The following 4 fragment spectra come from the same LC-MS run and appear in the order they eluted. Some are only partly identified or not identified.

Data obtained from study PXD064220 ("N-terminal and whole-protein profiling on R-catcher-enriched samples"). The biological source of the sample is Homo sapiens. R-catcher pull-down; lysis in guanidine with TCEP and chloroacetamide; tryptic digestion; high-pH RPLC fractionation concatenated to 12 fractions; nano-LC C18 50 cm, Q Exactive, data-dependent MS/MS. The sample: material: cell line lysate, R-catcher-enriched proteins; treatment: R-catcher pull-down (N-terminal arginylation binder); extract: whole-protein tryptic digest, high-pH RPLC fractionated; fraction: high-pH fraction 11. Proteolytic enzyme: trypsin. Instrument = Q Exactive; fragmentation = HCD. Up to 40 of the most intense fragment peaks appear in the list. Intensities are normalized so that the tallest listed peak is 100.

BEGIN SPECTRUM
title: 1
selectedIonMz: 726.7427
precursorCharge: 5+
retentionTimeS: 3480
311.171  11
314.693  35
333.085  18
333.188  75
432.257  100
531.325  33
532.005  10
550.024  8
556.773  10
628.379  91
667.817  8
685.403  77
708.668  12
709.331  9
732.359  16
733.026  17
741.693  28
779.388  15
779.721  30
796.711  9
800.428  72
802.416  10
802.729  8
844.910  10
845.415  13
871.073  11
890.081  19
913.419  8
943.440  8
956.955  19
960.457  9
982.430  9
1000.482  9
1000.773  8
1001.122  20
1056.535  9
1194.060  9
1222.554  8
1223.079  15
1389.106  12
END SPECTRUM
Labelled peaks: 333.188 [y3 +GTR]; 432.257 [y4 +V]; 531.325 [y5 +V]; 628.379 [y6 +P]; 314.693 [y6^2]; 685.403 [y7 +G]; 800.428 [y8 +N[Deamidated]]; 960.457 [y9 +C[Carbamidomethyl]]; 956.955 [b16^2]; 708.668 [b18^3 +PN]; 741.693 [b19^3 +V]; 779.388 [b20^3 +I]; 871.073 [b22^3 +C[Carbamidomethyl]D]; 890.081 [b23^3 +G]; 1000.773 [b26^3 +C[Carbamidomethyl]N[Deamidated]G]; 943.440 [y9-17]; 1389.106 [y25-17^2]; 311.171 [PNV internal]; 779.721 [b20^3 iso1]
Call: DHRPPC[Carbamidomethyl]AQEAPRNM[Oxidation]VHPNVIC[Carbamidomethyl]DGC[Carbamidomethyl]N[Deamidated]GPVVGTR at M+2 - highly likely
Organism: Homo sapiens

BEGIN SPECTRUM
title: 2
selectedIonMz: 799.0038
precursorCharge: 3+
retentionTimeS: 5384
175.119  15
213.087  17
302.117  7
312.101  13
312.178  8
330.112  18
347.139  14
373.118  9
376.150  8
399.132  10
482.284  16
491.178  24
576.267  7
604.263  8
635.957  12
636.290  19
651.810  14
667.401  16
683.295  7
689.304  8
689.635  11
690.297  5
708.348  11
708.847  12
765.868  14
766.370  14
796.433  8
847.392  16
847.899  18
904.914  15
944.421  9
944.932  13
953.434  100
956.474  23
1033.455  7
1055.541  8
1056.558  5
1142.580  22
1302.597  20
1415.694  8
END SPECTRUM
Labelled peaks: 175.119 [y1 +R]; 312.178 [y2 +H]; 482.284 [y4 +GL]; 667.401 [y6 +GK]; 796.433 [y7 +E]; 956.474 [y8 +C[Carbamidomethyl]]; 1055.541 [y9 +V]; 1142.580 [y10 +S]; 1302.597 [y11 +C[Carbamidomethyl]]; 651.810 [y11^2]; 1415.694 [y12 +L]; 708.348 [y12^2]; 765.868 [y13^2 +D]; 847.392 [y14^2 +Y]; 904.914 [y15^2 +D]; 953.434 [y16^2 +P]; 1033.455 [y17^2 +C[Carbamidomethyl]]; 689.304 [y17^3]; 330.112 [b3 +C[Pyro-carbamidomethyl]SV]; 944.421 [y16-18^2]; 944.932 [y16-17^2]; 312.101 [b3-18]; 302.117 [a3]; 213.087 [PD internal]; 347.139 [SVC[Carbamidomethyl] internal]; 373.118 [C[Carbamidomethyl]PD internal]; 376.150 [PDY internal]; 491.178 [PDYD internal]; 604.263 [PDYDL internal]; 689.635 [y17^3 iso1]; 708.847 [y12^2 iso1]; 766.370 [y13^2 iso1]; 847.899 [y14^2 iso1]
Call: C[Pyro-carbamidomethyl]SVC[Carbamidomethyl]PDYDLC[Carbamidomethyl]SVC[Carbamidomethyl]EGKGLHR - more likely than not

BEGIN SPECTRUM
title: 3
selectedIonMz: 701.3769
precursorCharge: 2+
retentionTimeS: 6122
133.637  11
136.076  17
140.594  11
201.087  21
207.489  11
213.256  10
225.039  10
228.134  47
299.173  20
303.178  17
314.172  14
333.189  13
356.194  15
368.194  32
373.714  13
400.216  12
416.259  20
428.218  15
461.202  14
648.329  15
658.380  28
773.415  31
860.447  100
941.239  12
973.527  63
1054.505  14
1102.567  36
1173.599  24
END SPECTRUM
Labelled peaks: no assignments
Call: not identified

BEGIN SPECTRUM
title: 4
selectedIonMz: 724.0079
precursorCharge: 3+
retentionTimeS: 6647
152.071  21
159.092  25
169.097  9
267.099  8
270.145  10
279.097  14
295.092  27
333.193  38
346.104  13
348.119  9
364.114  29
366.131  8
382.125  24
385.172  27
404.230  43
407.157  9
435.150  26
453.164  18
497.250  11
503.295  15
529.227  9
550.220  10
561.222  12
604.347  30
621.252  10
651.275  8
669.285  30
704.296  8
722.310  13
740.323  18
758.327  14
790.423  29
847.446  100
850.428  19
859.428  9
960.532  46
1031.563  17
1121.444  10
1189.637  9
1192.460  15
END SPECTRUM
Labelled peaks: no assignments
Call: unidentified